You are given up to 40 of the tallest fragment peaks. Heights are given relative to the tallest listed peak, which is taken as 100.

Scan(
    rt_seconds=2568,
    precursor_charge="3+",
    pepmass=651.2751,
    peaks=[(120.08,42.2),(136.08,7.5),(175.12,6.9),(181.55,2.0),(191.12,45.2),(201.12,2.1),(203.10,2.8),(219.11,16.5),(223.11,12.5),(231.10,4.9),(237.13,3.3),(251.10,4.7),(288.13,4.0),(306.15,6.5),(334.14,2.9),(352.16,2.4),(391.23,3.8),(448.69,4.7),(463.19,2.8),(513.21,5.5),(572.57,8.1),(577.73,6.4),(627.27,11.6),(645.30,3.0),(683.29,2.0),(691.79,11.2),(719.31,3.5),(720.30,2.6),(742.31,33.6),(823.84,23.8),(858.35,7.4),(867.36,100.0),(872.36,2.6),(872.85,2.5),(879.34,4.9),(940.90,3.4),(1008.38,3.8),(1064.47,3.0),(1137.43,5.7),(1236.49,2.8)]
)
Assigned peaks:
mz,ion
867.36,y14^2
191.12,a2
120.08,immonium F
742.31,y12^2
823.84,y13^2
219.11,b2
223.11,internal-SY-CO
627.27,y10^2
691.79,y11^2
136.08,immonium Y
858.35,y14-H2O^2
175.12,y1
306.15,b3
577.73,y9^2
1137.43,y9-NH3
513.21,y8^2
231.10,internal-TE
879.34,y7-NH3
251.10,internal-SY
448.69,y7^2
288.13,b3-H2O
1008.38,y8-NH3
719.31,y6-NH3
940.90,y15^2
334.14,internal-SYT-H2O
1236.49,y10-NH3
203.10,internal-TE-CO
352.16,internal-SYT
Hits: {"AFSYTEVEEC(+57.02)GC(+57.02)MGRR": "confident"}
Chemical formula: C79H122N24O28S3
Monoisotopic mass: 1950.8023 Da
Error: +0.6 ppm
Explained intensity: 91%
Backbone bonds with an ion: 10 of 15
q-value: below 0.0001
Source protein: Mucin-5AC (MUC5AC, P98088)
Precursor neutral mass: 1950.803 Da

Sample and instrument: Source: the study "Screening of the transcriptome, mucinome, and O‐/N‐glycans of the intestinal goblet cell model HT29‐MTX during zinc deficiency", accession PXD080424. The sample under study is from Homo sapiens. Proteins were proteolysed with trypsin. Measured on Orbitrap Eclipse (HCD).